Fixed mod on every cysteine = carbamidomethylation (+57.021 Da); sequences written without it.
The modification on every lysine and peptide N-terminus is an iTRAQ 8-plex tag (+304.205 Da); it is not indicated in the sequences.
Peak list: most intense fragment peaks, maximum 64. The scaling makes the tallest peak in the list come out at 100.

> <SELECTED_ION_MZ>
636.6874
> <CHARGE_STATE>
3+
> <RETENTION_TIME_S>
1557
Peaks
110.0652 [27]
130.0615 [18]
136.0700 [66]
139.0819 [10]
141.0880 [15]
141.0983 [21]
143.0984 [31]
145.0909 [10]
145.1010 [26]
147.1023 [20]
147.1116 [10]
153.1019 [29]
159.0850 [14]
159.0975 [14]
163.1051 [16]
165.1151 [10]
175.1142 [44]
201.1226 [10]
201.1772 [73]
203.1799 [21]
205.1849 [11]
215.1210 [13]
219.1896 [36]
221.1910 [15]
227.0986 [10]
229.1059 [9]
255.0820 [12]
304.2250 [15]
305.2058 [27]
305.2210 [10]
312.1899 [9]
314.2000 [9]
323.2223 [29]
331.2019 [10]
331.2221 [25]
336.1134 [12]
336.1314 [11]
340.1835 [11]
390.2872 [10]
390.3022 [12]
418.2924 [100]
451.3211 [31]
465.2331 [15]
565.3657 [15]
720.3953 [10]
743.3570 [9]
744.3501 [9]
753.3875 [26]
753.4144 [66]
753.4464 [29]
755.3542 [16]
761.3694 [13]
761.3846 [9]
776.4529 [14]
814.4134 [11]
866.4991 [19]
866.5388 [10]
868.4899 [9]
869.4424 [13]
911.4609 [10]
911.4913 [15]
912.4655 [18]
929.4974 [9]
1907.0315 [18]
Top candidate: IYGDIIPAPMSDRR
Conf.: 90%
Molecular formula: C77[13C]7H138N23[15N]O24S
Calculated monoisotopic mass: 1907.0242 Da
Cleavages seen: 6 of 13
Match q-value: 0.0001
Protein match: Succinate-semialdehyde dehydrogenase (Ahy_A07g035935, A0A445CEU3)
Location: 179-192
Precursor neutral mass: 1907.040 Da
Residues the ladder does not order: Y2-D4, P7-A8, P9-D12
Labelled peaks:
ion	m/z
y2	331.22
a1	390.30
b1	418.29
y8++	465.23
y6-H2O	743.36
y6-NH3	744.35
b4	753.41
y6	761.37
y7-H2O	814.41
b5	866.50
y8-H2O	911.46

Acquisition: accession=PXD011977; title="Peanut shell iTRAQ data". The sample material stems from Arachis hypogaea. The protease used was trypsin. Instrument of acquisition: TripleTOF 5600.